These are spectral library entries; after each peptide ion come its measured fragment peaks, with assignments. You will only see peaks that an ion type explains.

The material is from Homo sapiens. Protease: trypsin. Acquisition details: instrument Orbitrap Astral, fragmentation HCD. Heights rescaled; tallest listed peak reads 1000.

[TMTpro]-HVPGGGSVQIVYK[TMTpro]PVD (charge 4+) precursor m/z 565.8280
110.071, 145 (imm(H))
136.076, 196 (imm(Y))
169.133, 547 (int. VP-CO)
197.128, 201 (int. VP)
305.216, 297 (tag ion)
330.165, 303 (y3)
405.233, 148 (b6(2+))
439.742, 267 (b7-H2O(2+))
442.273, 465 (b1)
448.746, 576 (b7(2+))
541.341, 908 (b2)
562.310, 1000 (b9(2+))
596.374, 274 (int. YK[TMTpro])
618.854, 180 (b10(2+))
644.380, 140 (b13(3+))
925.529, 115 (y5)
Match probability: 0.99

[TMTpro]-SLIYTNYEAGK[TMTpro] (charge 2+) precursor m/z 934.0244
136.075, 141 (imm(Y))
305.213, 178 (tag ion)
364.250, 120 (a1)
392.246, 832 (b1)
451.321, 235 (y1)
477.332, 119 (a2)
505.327, 852 (b2)
508.342, 193 (y2)
579.379, 277 (y3)
590.420, 176 (a3)
618.411, 1000 (b3)
708.418, 186 (y4)
781.476, 349 (b4)
882.530, 147 (b5)
925.512, 117 (precursor-NH3(2+))
985.529, 138 (y6)
1288.683, 192 (b8)
Match probability: 0.99